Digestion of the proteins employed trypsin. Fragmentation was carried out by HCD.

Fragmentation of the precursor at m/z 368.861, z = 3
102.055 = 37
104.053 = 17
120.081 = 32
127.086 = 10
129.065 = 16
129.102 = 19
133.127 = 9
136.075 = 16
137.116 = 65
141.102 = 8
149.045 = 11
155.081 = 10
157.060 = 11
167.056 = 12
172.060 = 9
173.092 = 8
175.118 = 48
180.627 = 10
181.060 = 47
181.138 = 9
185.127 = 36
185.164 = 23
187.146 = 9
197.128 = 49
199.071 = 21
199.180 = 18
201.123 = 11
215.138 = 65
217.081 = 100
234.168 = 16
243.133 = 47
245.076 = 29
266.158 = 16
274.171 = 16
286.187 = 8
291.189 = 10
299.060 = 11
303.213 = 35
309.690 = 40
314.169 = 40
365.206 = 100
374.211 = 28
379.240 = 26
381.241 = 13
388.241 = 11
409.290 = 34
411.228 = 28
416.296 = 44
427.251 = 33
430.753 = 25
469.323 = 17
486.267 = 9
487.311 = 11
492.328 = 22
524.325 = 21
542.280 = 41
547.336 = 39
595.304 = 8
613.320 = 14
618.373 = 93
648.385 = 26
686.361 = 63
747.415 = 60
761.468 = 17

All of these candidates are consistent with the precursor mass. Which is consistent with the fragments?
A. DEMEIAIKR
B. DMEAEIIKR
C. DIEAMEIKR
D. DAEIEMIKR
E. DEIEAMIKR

Which one? E, DEIEAMIKR.

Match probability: 99%
Assignments:
175.12	y1
303.21	y2
416.30	y3
547.34	y4
274.17	y4²⁺
618.37	y5
309.69	y5²⁺
747.42	y6
374.21	y6²⁺
430.75	y7²⁺
245.08	b2
286.19	y2-NH3
365.21	y6-H2O²⁺
486.27	y8-H2O²⁺
217.08	a2
314.17	int IEA
102.06	E immonium
104.05	M immonium